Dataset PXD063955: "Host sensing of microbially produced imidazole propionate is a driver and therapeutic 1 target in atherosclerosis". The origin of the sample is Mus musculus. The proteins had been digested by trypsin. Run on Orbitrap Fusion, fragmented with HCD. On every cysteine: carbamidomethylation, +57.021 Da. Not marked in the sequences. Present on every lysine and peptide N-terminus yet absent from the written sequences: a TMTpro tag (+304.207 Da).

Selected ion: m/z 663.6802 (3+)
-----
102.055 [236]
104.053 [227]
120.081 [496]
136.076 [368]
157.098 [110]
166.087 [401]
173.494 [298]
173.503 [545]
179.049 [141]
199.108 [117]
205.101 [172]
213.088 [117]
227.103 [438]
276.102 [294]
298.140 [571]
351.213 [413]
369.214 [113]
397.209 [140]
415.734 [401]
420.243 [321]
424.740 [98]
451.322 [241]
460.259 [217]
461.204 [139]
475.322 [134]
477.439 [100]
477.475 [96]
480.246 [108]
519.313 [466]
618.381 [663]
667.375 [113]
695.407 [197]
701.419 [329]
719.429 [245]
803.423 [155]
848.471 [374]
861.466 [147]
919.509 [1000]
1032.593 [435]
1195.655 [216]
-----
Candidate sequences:
1) DVVTEAIYPEAVTMF (near certain, 99%)
Mods: only the fixed ones
Formula: C85[13C]7H142N16[15N]2O28S
Error: +2.5 ppm
Explained intensity: 63%
Bond coverage: 9 of 14
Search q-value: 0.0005
Protein: Serine/threonine-protein phosphatase 2A 56 kDa regulatory subunit (Ppp2r5d, Q7TNL5)
Position in protein: 154-168
Observed mass: 1988.019 Da
Termini: one end was not made by the enzyme
Peaks accounted for:
-----
102.055 [236] <imm(E)>
104.053 [227] <imm(M)>
120.081 [496] <imm(F)>
136.076 [368] <imm(Y)>
157.098 [110] <n/a>
166.087 [401] <y1+>
173.494 [298] <n/a>
173.503 [545] <n/a>
179.049 [141] <n/a>
199.108 [117] <internal-PE-CO>
205.101 [172] <n/a>
213.088 [117] <n/a>
227.103 [438] <internal-PE>
276.102 [294] <n/a>
298.140 [571] <internal-PEA>
351.213 [413] <n/a>
369.214 [113] <n/a>
397.209 [140] <internal-PEAV>
415.734 [401] <n/a>
420.243 [321] <b1+>
424.740 [98] <n/a>
451.322 [241] <n/a>
460.259 [217] <n/a>
461.204 [139] <internal-YPEA>
475.322 [134] <n/a>
477.439 [100] <n/a>
477.475 [96] <n/a>
480.246 [108] <n/a>
519.313 [466] <b2+>
618.381 [663] <b3+>
667.375 [113] <n/a>
695.407 [197] <n/a>
701.419 [329] <b4-H2O+>
719.429 [245] <b4+>
803.423 [155] <n/a>
848.471 [374] <b5+>
861.466 [147] <n/a>
919.509 [1000] <b6+>
1032.593 [435] <b7+>
1195.655 [216] <b8+>
-----